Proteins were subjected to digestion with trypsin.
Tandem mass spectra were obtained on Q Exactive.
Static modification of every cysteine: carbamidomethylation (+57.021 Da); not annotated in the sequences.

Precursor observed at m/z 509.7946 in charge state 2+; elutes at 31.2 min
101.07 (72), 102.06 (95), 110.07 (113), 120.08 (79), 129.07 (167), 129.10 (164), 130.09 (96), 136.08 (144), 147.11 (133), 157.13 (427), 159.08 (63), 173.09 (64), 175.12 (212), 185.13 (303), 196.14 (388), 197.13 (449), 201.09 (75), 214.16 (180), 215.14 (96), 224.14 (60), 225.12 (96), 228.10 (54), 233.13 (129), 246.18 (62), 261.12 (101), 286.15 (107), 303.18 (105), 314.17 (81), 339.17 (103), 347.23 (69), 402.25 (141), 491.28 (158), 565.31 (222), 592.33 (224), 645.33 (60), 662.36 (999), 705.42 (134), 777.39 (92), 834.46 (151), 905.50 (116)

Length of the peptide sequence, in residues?
Residues: 10.

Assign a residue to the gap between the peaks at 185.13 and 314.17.
The interval measures 129.04 and matches glutamate (E), residue mass 129.04.

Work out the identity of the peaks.
| m/z | ion |
|---|---|
| 147.11 | y_1 +K |
| 246.18 | y_2 +V |
| 347.23 | y_3 +T |
| 491.28 | y_5 +GS |
| 592.33 | y_6 +T |
| 705.42 | y_7 +L |
| 834.46 | y_8 +E |
| 905.50 | y_9 +A |
| 185.13 | b_2 +LA |
| 314.17 | b_3 +E |
| 129.10 | y_1-H2O |
| 130.09 | y_1-NH3 |
| 157.13 | a_2 |
| 102.06 | E immonium |

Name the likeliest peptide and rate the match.
LAELTGSTVK (99%)
Apparently also in the isolation window: QIDPYVQR/2 at m/z 509.77, with y_1 175.12, y_2 303.18, y_3 402.25, y_4 565.31, y_5 662.36, y_6 777.39